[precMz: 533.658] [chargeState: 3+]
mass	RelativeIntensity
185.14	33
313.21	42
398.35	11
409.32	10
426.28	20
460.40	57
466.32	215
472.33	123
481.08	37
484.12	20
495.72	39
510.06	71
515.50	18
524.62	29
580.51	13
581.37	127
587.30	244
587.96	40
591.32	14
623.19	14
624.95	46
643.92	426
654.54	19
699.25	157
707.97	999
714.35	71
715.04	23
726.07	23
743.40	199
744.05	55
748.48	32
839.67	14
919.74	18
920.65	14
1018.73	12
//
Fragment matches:
581.37 → y5
587.30 → y10^2
643.92 → y11^2 +L
707.97 → y12^2 +Q
743.40 → y13^2 +A
185.14 → b2 +LA
313.21 → b3 +Q
426.28 → b4 +L
460.40 → b8^2
1018.73 → b9 +V
510.06 → b9^2
466.32 → y4-18
472.33 → y8-18^2 or y12^3
699.25 → y12-18^2 or y12-17^2
Sequence: LAQLVIDR(+10.01)VPSIEK(+8.01) (99%)
Modifications: a heavy SILAC label on R8 and a heavy SILAC label on K14
Cleavages seen: 6 of 13
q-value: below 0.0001
Source protein: Glutamate-1-semialdehyde 2,1-aminomutase 1 (hemL1, A6QHK1)
Location: 97-110
Measured neutral mass: 1597.952 Da

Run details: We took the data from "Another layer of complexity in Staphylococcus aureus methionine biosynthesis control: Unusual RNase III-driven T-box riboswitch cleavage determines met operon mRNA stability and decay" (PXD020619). The sample was prepared from Staphylococcus aureus subsp. aureus str. Newman. Digestion of the proteins employed trypsin. Fragment masses are of low resolution, good to about 0.5 m/z.